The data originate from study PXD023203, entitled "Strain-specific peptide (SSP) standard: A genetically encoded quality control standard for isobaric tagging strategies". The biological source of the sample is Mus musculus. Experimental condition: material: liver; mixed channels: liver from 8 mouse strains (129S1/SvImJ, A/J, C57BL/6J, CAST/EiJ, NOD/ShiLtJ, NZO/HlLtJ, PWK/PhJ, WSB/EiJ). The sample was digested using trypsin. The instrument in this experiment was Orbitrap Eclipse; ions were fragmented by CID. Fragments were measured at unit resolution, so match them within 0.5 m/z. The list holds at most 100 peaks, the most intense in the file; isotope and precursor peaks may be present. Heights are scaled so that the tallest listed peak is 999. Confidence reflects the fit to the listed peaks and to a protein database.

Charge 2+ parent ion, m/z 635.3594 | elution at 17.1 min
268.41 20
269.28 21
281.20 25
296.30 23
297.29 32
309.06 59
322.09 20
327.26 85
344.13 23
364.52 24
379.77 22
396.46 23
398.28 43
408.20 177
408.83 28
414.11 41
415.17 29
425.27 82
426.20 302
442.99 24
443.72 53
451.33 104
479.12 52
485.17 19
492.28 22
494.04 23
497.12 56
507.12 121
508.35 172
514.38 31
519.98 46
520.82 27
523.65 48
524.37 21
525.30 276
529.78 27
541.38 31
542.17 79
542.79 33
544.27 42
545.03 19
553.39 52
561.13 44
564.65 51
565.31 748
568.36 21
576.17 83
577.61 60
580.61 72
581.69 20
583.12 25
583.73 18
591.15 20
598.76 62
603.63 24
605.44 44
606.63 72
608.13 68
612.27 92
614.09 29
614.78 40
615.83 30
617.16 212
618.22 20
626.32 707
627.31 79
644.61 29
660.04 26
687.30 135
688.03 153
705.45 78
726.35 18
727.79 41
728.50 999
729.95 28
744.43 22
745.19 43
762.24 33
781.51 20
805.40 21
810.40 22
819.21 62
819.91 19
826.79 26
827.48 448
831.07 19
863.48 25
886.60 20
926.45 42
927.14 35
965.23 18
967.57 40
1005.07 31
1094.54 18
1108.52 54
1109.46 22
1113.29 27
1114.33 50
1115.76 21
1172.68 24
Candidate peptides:
1. QGGTVVYGGK(tmtpro) (confidence 99%)
Modifications: a TMTpro tag on K10 | Chemical formula: C50[13C]7H93N13[15N]2O17 | Calculated monoisotopic mass: 1268.7049 Da | Precursor error: -0.5 ppm | Share of listed intensity explained: 56% | Bonds covered: 6 of 9 | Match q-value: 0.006 | Protein: Alpha-aminoadipic semialdehyde dehydrogenase (Aldh7a1, Q9DBF1) | Species: Mus musculus | Precursor neutral mass: 1268.704 Da
Marked peaks: b4-17 at 327.26, b4 at 344.13, b5-18 at 425.27, b5-17 at 426.20, y1 at 451.33, y2 at 508.35, b6-18 at 524.37, b6-17 at 525.30, b6 at 542.17, y3 at 565.31, p-18^2+ at 626.32, b7-18 at 687.30, b7 at 705.45, y4 at 728.50, b8-18 at 744.43, b8 at 762.24, y5 at 827.48